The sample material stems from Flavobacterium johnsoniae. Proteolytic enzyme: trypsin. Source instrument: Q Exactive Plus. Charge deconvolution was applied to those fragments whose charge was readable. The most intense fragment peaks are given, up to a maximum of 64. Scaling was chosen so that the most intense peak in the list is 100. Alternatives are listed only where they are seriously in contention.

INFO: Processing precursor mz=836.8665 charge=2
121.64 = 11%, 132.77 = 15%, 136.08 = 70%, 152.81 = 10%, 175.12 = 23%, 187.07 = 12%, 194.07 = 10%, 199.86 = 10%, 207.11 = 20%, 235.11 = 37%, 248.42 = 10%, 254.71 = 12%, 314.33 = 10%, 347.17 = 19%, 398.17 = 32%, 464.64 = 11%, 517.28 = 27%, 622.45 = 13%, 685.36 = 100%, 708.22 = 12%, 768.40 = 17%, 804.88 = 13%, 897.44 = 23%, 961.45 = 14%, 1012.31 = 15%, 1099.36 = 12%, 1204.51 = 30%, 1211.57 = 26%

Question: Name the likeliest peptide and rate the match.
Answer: AYYANEEM[Oxidation]PAGLGDR
Match confidence: 99%
Other possibilities: none found

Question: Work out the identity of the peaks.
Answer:
- 136.08: Y immonium
- 175.12: y1
- 207.11: a2
- 235.11: b2
- 347.17: y3
- 398.17: b3
- 517.28: y5
- 685.36: y7
- 768.40: y8-CH4SO
- 897.44: y9-CH4SO
- 961.45: y9
- 1204.51: y11
- 1211.57: y12-CH4SO

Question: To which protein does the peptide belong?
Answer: Uncharacterized protein (SAMN05444388_103401, A0A1M5LAX0), residues 59 to 73.

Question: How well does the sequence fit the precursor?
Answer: We calculate m/z 836.8672, so the error is -0.9 ppm.